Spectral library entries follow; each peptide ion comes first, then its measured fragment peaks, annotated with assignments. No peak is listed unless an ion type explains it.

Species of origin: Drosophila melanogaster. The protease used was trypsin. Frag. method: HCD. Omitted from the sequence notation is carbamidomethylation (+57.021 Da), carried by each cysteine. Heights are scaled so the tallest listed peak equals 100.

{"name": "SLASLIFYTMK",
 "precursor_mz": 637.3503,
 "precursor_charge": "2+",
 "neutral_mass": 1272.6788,
 "x": [120.081, 129.103, 130.087, 136.076, 147.113, 173.129, 201.124, 254.151, 261.160, 272.162, 278.154, 341.183, 379.203, 412.188, 454.268, 542.267, 689.333, 802.418, 915.501, 1002.538, 1055.567, 1073.573],
 "ab": [12, 7, 4, 3, 8, 100, 48, 10, 4, 16, 4, 5, 12, 5, 5, 12, 19, 18, 9, 18, 3, 17],
 "ion": ["immonium F", "y1-H2O", "y1-NH3", "immonium Y", "y1", "a2", "b2", "b3-H2O", "int(IF)", "b3", "y2", "b4-H2O", "y3", "int(FYT)", "b5-H2O", "y4", "y5", "y6", "y7", "y8", "y9-H2O", "y9"]}
Reliability: high, 99%

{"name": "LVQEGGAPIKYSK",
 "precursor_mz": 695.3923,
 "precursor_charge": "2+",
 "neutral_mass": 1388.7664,
 "x": [101.072, 129.103, 130.087, 185.166, 213.160, 234.146, 258.109, 339.240, 341.220, 397.210, 525.306, 580.311, 580.805, 735.442, 863.501, 920.523, 1049.566, 1160.600, 1177.626],
 "ab": [44, 31, 43, 100, 42, 36, 33, 26, 34, 29, 29, 36, 48, 74, 23, 86, 67, 33, 30],
 "ion": ["immonium Q", "y1-H2O", "y1-NH3", "a2", "b2", "y2", "int(QE)", "int(PIK)", "b3", "y3", "y4", "y11-H2O^2", "y11-NH3^2", "y6", "y8", "y9", "y10", "y11-NH3", "y11"]}
Reliability: high, 99%

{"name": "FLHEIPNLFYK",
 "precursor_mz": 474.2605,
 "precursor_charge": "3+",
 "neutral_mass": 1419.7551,
 "x": [102.056, 110.072, 120.082, 129.103, 130.087, 136.076, 147.113, 212.103, 233.166, 251.151, 261.161, 267.110, 310.178, 380.195, 398.220, 457.246, 527.265, 570.331, 640.350, 667.344, 684.374, 764.398, 781.424],
 "ab": [10, 22, 100, 26, 12, 25, 23, 10, 8, 10, 12, 14, 32, 18, 21, 28, 45, 10, 35, 8, 14, 12, 10],
 "ion": ["immonium E", "immonium H", "immonium F", "y1-H2O", "y1-NH3", "immonium Y", "y1", "int(PN)", "a2", "int(LH)", "b2", "int(HE)", "y2", "int(LHE)", "b3", "y3", "b4", "y4", "b5", "y5-NH3", "y5", "y6-NH3", "y6"]}
Reliability: high, 99%

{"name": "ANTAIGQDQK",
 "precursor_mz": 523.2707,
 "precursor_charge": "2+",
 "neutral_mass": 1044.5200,
 "x": [129.103, 130.087, 158.094, 169.062, 186.088, 269.125, 275.173, 287.137, 340.163, 390.201, 575.283, 688.365, 759.403, 860.453],
 "ab": [35, 15, 15, 20, 59, 24, 29, 22, 21, 22, 100, 48, 34, 30],
 "ion": ["y1-H2O", "y1-NH3", "a2", "b2-NH3", "b2", "b3-H2O", "y2", "b3", "b4-H2O", "y3", "y5", "y6", "y7", "y8"]}
Reliability: high, 99%